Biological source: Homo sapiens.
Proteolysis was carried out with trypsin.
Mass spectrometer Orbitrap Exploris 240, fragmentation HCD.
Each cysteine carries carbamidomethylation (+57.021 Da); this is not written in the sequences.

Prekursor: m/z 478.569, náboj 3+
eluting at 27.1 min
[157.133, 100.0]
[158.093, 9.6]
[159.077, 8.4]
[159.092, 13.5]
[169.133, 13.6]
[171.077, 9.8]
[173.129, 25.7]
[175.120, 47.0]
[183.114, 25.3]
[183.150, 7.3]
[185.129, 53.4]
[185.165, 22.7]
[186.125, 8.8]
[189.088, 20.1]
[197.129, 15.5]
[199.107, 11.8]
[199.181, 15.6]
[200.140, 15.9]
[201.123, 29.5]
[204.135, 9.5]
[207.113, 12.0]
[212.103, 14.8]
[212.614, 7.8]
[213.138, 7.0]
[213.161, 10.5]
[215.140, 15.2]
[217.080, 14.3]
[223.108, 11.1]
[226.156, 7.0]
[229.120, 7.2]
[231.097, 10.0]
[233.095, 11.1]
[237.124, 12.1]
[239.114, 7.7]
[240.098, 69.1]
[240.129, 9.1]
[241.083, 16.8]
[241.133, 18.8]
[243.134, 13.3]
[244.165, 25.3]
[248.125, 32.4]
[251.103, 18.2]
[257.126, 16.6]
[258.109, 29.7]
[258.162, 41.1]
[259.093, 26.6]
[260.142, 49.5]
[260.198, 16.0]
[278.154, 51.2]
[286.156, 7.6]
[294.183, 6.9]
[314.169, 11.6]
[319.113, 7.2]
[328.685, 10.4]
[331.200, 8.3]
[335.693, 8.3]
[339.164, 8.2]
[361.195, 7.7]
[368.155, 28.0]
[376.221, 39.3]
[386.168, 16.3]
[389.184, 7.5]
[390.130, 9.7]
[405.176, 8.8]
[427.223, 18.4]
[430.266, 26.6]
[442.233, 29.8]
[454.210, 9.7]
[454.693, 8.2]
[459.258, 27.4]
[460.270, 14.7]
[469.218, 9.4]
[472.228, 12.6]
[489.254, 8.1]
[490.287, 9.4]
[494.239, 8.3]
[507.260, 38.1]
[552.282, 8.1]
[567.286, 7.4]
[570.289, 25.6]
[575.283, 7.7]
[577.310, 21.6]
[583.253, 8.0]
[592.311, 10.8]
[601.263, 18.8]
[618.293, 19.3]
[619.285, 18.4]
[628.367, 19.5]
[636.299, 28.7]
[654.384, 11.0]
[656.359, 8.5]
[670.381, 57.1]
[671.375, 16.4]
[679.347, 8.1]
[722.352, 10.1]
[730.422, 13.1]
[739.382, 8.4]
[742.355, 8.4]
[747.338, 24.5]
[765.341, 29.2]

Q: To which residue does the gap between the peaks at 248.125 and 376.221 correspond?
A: Difference 128.096, in line with lysine (K) (residue mass 128.095).

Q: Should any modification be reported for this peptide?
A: None.

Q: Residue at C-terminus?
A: Glutamine [Q].

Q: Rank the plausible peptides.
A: ALEQQVEEMKTQ 0.99

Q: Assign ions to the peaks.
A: 248.125 = y2 | 376.221 = y3 | 507.260 = y4 | 636.299 = y5 | 765.341 = y6 | 185.129 = b2 | 314.169 = b3 | 442.233 = b4 | 570.289 = b5 | 231.097 = y2-NH3 | 489.254 = y4-H2O | 618.293 = y5-H2O | 619.285 = y5-NH3 | 747.338 = y6-H2O | 552.282 = b5-H2O | 157.133 = a2 | 368.155 = int(EQQ-H2O) | 386.168 = int(EQQ) | 389.184 = int(EMK)